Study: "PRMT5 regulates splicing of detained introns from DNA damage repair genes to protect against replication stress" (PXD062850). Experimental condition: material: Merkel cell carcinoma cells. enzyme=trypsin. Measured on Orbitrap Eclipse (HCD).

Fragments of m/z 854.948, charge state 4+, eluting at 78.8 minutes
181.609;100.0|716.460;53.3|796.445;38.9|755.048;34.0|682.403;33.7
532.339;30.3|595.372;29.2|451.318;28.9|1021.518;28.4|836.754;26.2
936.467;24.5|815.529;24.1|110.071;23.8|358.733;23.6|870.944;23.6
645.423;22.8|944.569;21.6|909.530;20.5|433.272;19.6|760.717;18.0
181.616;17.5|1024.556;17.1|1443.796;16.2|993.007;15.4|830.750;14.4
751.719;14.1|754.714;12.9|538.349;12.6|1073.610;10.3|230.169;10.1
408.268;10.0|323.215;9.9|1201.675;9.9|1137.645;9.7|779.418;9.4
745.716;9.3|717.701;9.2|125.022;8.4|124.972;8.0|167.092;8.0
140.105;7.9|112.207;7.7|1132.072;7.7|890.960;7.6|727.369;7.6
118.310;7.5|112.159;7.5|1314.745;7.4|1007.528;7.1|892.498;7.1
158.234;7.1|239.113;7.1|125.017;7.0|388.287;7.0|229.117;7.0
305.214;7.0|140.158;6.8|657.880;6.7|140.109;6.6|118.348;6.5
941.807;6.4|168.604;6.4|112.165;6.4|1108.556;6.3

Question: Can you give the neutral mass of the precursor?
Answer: 3415.763 Da, obtained as 4 × (m/z − 1.00728).

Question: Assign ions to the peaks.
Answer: imm H at 110.071 | int(VE) at 229.117 | int(HT) at 239.113 | intact tag at 305.214 | b1 at 433.272 | y1 at 451.318 | b2 at 532.339 | y2 at 538.349 | y3 at 595.372 | b3 at 645.423 | y4 at 682.403 | b4 at 716.460 | b17^3+ at 760.717 | y5-NH3 at 779.418 | y5 at 796.445 | b5 at 815.529 | b19^3+ at 836.754 | b12^2+ at 870.944 | y6-NH3 at 892.498 | y6 at 909.530 | b13^2+ at 936.467 | b6 at 944.569 | b14^2+ at 993.007 | y7-NH3 at 1007.528 | b15^2+ at 1021.518 | y7 at 1024.556 | b7 at 1073.610 | y17^2+ at 1108.556 | y8 at 1137.645 | b8 at 1201.675 | b9 at 1314.745 | b10 at 1443.796

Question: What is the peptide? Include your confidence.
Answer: [TMTpro]-QVLAVEEQLEHC[Carbamidomethyl]MLGHTIDLNSGSK[TMTpro] - 0.99

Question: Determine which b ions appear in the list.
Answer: b1, b2, b3, b4, b5, b6, b7, b8, b9, b10, b12, b13, b14, b15, b17 and b19.

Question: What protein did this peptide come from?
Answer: Ras-related protein Rab-9B (RAB9B, Q9NP90), residues 171 to 195.

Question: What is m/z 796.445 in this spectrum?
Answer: The ion y5 gives the peak at m/z 796.445; it corresponds to the last 5 residues (NSGSK), charge 1+.